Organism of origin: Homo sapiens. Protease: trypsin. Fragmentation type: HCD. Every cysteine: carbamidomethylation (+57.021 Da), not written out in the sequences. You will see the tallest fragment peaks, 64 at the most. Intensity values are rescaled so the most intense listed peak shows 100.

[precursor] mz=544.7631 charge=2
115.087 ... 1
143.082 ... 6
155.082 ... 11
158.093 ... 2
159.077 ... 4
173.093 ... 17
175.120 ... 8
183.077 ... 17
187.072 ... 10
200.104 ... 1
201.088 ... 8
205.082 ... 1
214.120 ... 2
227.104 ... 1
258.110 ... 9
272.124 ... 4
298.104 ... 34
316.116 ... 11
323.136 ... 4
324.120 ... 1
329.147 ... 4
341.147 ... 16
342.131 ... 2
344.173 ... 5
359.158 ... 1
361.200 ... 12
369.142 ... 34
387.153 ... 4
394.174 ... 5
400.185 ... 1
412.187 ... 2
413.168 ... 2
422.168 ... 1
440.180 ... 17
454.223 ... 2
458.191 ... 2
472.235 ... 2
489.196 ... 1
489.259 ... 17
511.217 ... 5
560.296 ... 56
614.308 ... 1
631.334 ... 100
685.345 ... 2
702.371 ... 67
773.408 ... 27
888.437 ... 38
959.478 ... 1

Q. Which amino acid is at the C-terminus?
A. R, arginine.

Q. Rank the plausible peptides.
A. EAN[Deamidated]AAAAQWR
Probability: 99%
Alternatives: none found

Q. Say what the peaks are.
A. {"175.120": "y1+", "361.200": "y2+", "489.259": "y3+", "560.296": "y4+", "631.334": "y5+", "702.371": "y6+", "773.408": "y7+", "888.437": "y8+", "959.478": "y9+", "201.088": "b2+", "316.116": "b3+", "387.153": "b4+", "458.191": "b5+", "158.093": "y1-NH3+", "344.173": "y2-NH3+", "472.235": "y3-NH3+", "614.308": "y5-NH3+", "685.345": "y6-NH3+", "183.077": "b2-H2O+", "298.104": "b3-H2O+", "369.142": "b4-H2O+", "440.180": "b5-H2O+", "511.217": "b6-H2O+", "173.093": "a2+", "359.158": "a4+", "115.087": "int AA-CO", "143.082": "int AA", "159.077": "int AN[Deamidated]-CO", "187.072": "int AN[Deamidated]", "200.104": "int AQ", "214.120": "int AAA", "258.110": "int AN[Deamidated]A", "329.147": "int AN[Deamidated]AA"}